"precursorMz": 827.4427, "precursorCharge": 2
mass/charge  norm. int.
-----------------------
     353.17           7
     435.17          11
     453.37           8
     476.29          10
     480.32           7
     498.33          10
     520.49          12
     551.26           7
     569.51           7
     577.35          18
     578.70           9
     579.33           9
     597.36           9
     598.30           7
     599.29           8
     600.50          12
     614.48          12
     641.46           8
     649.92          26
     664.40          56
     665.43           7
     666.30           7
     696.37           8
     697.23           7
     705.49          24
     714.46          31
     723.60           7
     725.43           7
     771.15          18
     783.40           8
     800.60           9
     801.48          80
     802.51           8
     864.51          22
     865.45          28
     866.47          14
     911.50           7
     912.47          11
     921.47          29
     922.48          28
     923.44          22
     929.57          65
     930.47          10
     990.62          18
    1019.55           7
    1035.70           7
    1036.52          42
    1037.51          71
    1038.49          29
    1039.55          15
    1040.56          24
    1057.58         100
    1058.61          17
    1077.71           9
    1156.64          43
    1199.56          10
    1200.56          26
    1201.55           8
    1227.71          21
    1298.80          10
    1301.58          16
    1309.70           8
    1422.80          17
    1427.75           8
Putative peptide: LLEAAVQQHSTMIGR
Confidence in the match: 99%
Other possibilities: none in contention
Modified residues: none
Elemental formula: C70H120N22O22S
Bond coverage: 13 of 14
Precursor neutral mass: 1652.871 Da
Order not shown by the fragments: G14-R15
Peak identities: 476.29 is y4 | 480.32 is b5-H2O | 498.33 is b5 | 520.49 is y9-H2O^2 | 569.51 is a6 | 577.35 is y5 | 597.36 is b6 | 614.48 is y11^2 | 649.92 is y12^2 | 664.40 is y6 | 665.43 is y6 iso1 | 714.46 is y13^2 | 725.43 is b7 | 771.15 is y14^2 | 783.40 is y7-H2O | 801.48 is y7 | 802.51 is y7 iso1 | 911.50 is y8-H2O | 912.47 is y8-NH3 | 929.57 is y8 | 930.47 is y8 iso1 | 990.62 is b9 | 1040.56 is y9-NH3 | 1057.58 is y9 | 1058.61 is y9 iso1 | 1077.71 is b10 | 1156.64 is y10 | 1227.71 is y11 | 1298.80 is y12 | 1309.70 is b12 | 1422.80 is b13 | 1427.75 is y13

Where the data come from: The study's record names Mus musculus and Rattus norvegicus. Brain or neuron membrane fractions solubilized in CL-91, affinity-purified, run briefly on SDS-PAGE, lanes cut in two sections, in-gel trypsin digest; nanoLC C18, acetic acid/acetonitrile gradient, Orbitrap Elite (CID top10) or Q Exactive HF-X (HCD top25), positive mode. Sample conditions: material: brain membrane fraction; treatment: affinity purification with anti-NRX1-3; method: Orbitrap Elite, CID top10. Proteins were subjected to digestion with trypsin. MS2 fragmentation method: CID. Low-resolution MS/MS; allow 0.5 m/z on fragment masses.